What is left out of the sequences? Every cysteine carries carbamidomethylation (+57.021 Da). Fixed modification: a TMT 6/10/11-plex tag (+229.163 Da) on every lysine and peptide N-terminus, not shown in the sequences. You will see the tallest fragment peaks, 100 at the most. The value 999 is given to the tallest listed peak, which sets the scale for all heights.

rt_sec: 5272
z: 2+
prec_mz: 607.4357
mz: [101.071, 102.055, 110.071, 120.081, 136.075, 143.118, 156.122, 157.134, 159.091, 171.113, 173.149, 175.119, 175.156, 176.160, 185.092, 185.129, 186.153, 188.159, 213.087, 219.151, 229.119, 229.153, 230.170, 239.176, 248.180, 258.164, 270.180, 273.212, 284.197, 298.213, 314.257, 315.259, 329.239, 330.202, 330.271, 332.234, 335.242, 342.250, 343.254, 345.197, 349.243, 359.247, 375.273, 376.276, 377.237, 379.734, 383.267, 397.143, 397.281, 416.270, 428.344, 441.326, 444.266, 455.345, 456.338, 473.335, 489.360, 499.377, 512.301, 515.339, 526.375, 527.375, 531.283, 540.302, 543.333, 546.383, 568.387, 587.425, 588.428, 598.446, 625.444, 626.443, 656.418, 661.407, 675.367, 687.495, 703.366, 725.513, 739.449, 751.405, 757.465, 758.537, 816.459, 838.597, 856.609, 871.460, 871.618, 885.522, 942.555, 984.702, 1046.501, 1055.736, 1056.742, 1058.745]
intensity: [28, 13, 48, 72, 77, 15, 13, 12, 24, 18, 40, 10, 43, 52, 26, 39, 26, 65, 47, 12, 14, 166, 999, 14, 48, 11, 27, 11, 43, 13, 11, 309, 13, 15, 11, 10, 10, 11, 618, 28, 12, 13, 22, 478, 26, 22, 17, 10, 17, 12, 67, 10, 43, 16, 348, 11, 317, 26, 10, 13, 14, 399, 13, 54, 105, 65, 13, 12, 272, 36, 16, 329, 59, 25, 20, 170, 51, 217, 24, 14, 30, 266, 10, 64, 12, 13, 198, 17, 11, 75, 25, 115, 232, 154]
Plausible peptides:
1. LIAVVLK: 0.99
Mods: only the fixed ones
Elemental formula: C53[13C]8H110N10[15N]2O12
Matched intensity: 69%
Measured neutral mass: 1212.857 Da
Cleavage: one end was not made by the enzyme
Explained peaks: 376.276 y1, 489.360 y2, 588.428 y3, 687.495 y4, 758.537 y5, 871.618 y6, 343.254 b1, 456.338 b2, 527.375 b3, 626.443 b4, 725.513 b5, 838.597 b6, 359.247 y1-NH3, 315.259 a1, 428.344 a2, 499.377 a3, 598.446 a4, 143.118 AV-CO internal, 157.134 IA-CO internal, 171.113 AV internal, 185.129 IA internal, 270.180 AVV internal, 284.197 IAV internal, 383.267 IAVV internal, 230.170 whole tag

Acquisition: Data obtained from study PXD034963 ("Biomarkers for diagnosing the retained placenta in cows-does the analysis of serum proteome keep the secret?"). Sample species: Bos taurus. The proteins were cleaved with trypsin. The experiment used Q Exactive as its mass spectrometer.